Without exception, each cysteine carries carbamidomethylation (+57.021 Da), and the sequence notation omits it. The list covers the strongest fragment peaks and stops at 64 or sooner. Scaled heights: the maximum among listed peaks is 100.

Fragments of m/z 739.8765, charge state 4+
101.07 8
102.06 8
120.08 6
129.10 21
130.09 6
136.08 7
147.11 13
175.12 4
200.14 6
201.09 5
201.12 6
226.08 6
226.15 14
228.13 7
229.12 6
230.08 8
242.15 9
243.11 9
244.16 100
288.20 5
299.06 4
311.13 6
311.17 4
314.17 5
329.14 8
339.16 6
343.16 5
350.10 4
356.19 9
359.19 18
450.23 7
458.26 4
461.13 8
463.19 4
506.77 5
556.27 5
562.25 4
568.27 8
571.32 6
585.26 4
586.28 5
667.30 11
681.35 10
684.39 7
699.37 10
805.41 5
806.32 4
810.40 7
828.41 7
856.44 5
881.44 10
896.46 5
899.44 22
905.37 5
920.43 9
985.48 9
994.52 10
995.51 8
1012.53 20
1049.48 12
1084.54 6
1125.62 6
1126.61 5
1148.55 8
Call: EAQKELEALIQNLDNVVEDSM(ox)LVDPK
Certainty: 99%
Mods: oxidation on M21
Theoretical neutral mass: 2955.4747 Da
Intensity explained: 82%
Order not shown by the fragments: E1-A2, K4-E5, Q11-V16, S20-L22
Assignments: {"Imm-Q": 101.07, "a1": 102.06, "y1-18": 129.10, "y1-17": 130.09, "y1": 147.11, "int(NL-28)": 200.14, "b2": 201.09, "int(LD-28)": 201.12, "y2-18": 226.15, "int(NL)": 228.13, "int(LD)": 229.12, "int(DN)": 230.08, "int(IQ)": 242.15, "int(QN)": 243.11, "y2": 244.16, "b3-18": 311.13, "int(LEA)": 314.17, "b3": 329.14, "int(NLD)": 343.16, "int(DSM(ox))": 350.10, "int(IQN)": 356.19, "y3": 359.19, "b8^2": 450.23, "y4": 458.26, "int(DSM(ox)L)": 463.19, "b9^2": 506.77, "b5-18": 568.27, "b5": 586.28, "b6-18": 681.35, "b6": 699.37, "y7": 805.41, "b7-18": 810.40, "b7": 828.41, "y8-64": 856.44, "b8-18": 881.44, "b16-17^2": 896.46, "b8": 899.44, "y8": 920.43, "y9-64": 985.48, "b9-18": 994.52, "b9-17": 995.51, "b9": 1012.53, "y9": 1049.48, "y10-64": 1084.54, "b10": 1125.62, "y10": 1148.55}

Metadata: The sample comes from Homo sapiens. Sample details: material: primary fibroblasts; treatment: untreated control; extract: nuclear protein fraction; method: LC-MS/MS Q Exactive, data-dependent, label-free. Peptides were produced with trypsin as the protease. Peptides were fragmented with HCD.